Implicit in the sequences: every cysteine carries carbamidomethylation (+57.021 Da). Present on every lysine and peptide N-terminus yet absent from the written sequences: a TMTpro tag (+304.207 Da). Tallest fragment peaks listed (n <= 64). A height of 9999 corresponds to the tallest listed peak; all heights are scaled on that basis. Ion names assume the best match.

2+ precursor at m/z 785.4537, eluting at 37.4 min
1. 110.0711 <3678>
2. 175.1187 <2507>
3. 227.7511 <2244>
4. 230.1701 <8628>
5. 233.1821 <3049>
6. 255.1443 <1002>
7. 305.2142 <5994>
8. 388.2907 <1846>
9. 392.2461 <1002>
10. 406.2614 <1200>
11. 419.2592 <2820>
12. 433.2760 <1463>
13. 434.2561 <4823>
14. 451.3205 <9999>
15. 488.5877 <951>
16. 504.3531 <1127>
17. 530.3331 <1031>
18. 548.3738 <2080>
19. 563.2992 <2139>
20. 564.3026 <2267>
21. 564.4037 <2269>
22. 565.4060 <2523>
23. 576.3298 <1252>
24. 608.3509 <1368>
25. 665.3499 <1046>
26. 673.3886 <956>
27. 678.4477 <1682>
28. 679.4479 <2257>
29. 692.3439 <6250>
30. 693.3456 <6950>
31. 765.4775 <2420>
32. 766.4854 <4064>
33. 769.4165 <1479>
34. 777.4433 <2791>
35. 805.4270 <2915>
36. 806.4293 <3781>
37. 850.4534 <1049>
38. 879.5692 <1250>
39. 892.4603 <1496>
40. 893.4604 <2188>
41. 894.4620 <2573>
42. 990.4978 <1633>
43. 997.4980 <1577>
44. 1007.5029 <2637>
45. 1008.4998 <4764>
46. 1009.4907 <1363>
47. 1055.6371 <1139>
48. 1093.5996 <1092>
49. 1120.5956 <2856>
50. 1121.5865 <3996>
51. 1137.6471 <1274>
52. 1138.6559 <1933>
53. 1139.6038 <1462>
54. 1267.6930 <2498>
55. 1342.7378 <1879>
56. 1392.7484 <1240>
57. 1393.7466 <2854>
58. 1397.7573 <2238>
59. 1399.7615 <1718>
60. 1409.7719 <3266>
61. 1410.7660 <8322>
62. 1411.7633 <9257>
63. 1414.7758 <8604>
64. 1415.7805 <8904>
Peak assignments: whole tag 305.2142; a1 406.2614; b1 434.2561; y1 451.3205; b2 563.2992; y2 564.4037; y3 678.4477; b3 692.3439; y4 765.4775; b4 805.4270; b5 892.4603
Top candidate: EEEISNLK (prob. 0.99)
Precursor error: +1.4 ppm
Share of listed intensity explained: 22%
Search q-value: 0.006
Protein match: Rho-associated protein kinase 1 (ROCK1, Q13464)
Location: 978-985
Species: Homo sapiens
Order not shown by the fragments: none

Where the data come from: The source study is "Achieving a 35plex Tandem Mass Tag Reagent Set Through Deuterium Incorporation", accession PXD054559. Material from Homo sapiens was analysed. Enzyme: trypsin. Peptides were fragmented with HCD.